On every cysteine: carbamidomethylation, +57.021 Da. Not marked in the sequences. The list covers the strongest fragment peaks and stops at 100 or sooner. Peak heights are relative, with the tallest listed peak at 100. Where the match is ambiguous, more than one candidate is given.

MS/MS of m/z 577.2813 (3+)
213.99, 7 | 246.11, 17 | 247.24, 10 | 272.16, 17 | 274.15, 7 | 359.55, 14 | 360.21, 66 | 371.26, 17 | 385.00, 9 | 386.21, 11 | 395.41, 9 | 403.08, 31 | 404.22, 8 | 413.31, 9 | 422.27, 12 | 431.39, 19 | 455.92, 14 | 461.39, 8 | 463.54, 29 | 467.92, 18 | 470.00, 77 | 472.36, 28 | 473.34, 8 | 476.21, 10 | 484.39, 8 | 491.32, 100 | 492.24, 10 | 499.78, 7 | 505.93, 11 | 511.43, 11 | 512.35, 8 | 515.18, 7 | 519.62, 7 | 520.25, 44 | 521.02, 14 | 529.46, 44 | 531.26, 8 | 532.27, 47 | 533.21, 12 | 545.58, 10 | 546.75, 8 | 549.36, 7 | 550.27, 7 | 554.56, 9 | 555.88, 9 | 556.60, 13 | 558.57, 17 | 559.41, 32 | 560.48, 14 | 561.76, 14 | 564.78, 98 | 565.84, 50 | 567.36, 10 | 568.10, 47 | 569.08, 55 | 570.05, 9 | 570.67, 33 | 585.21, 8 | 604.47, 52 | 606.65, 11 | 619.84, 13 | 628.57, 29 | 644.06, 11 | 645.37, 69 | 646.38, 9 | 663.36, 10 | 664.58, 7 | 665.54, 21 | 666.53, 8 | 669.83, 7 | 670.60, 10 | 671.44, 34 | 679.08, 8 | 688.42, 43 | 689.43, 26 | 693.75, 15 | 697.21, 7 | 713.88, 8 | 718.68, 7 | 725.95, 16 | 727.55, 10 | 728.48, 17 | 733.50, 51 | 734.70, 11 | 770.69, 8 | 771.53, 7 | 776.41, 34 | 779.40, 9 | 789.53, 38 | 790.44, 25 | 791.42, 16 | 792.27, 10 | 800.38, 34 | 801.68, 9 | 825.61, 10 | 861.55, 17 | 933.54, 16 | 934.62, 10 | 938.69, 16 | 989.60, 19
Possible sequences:
1. TERREVGITVGGT[+79.9663]M[+15.9949]K	moderate, 70%
2. TERREVGIT[+79.9663]VGGTM[+15.9949]K	very low, 25%
The site of the modification is ambiguous.
Measured neutral mass: 1728.822 Da
Fragment annotation for the leading candidate: y7++ at 395.41 | y8-H3PO4++ at 403.08 | y5-H3PO4 at 491.32 | y5-H3PO4 13C at 492.24 | y4 at 532.27 | y4 13C at 533.21 | b12++ at 628.57 | b13-H3PO4++ at 669.83 | y6 at 688.42 | y7 at 789.53 | y7 13C at 790.44

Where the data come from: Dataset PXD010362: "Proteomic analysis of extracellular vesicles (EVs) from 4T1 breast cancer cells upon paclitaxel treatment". The material is from Mus musculus. Conditions of this sample: strain: 4T1; material: extracellular vesicles; treatment: paclitaxel; time: 72 h; medium: EV-depleted medium with 5% FBS. Recorded on LTQ Orbitrap Elite. Low-resolution MS/MS; allow 0.5 m/z on fragment masses.